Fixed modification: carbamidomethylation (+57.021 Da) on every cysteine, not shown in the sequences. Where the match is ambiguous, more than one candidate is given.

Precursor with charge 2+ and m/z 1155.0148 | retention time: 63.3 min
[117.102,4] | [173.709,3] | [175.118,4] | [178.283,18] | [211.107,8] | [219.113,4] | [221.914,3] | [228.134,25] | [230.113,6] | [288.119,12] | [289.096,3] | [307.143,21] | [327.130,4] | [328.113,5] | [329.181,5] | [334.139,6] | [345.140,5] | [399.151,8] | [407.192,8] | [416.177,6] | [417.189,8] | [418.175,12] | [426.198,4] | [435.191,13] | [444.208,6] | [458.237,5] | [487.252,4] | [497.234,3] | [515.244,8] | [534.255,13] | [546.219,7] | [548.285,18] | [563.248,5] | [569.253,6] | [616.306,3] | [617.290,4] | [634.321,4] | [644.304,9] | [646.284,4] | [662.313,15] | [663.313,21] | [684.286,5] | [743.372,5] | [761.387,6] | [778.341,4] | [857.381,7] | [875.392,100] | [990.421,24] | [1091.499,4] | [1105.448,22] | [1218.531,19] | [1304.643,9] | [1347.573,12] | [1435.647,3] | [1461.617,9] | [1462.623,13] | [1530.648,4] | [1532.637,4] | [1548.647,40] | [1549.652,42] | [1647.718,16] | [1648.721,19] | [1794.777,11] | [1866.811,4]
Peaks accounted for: y7 875.39 | y13 M+1 1549.65 | y13 1548.65 | b2 228.13 | y8 990.42 | y9 1105.45 | y5 663.31 | y2 307.14 | y14 M+1 1648.72 | y10 1218.53 | y4 548.29 | y14 1647.72 | b6 662.31 | y12 M+1 1462.62 | int(TDAF) 435.19 | y11 1347.57 | int(TDA) 288.12 | y3-NH3 418.18 | y15 1794.78 | b6-H2O 644.30 | y12 1461.62 | y3-H2O 417.19 | b2-NH3 211.11 | b5 515.24 | y7-H2O 857.38 | b4 444.21 | b7 761.39 | int(QTDA) 416.18 | int(QT) 230.11 | int(DAF) 334.14 | int(PDDLQ) 569.25 | int(QTD) 345.14 | int(DDP) 328.11 | b3 329.18 | b7-H2O 743.37 | y13-H2O 1530.65 | int(QTD-H2O) 327.13 | b10 1091.50 | b4-H2O 426.20 | a5 487.25 | int(AF) 219.11 | y6 778.34 | y5-NH3 646.28 | a6 634.32 | int(QC) 289.10 | b5-H2O 497.23
Ranked matches:
#1 VQTDAFVSNELDDPDDLQCK	near certain, 99%
PTMs: only the fixed ones | Mass error: -0.6 ppm | From protein: Translation initiation factor eIF2B subunit delta (EIF2B4, Q9UI10) | Protein positions: 447-466 | Protein's organism: Homo sapiens | Observed mass: 2308.015 Da | Stretches of unproven order: V1-Q2, L17-Q18, C19-K20

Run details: In terms of species, the sample is from Homo sapiens. Sample conditions: strain: U2OS; material: cells; genotype: overexpression of TMEM55B-GFP; extract: GFP immunoprecipitation, gel bands. Digestion of the proteins employed trypsin. Instrument: Orbitrap Fusion Lumos, HCD.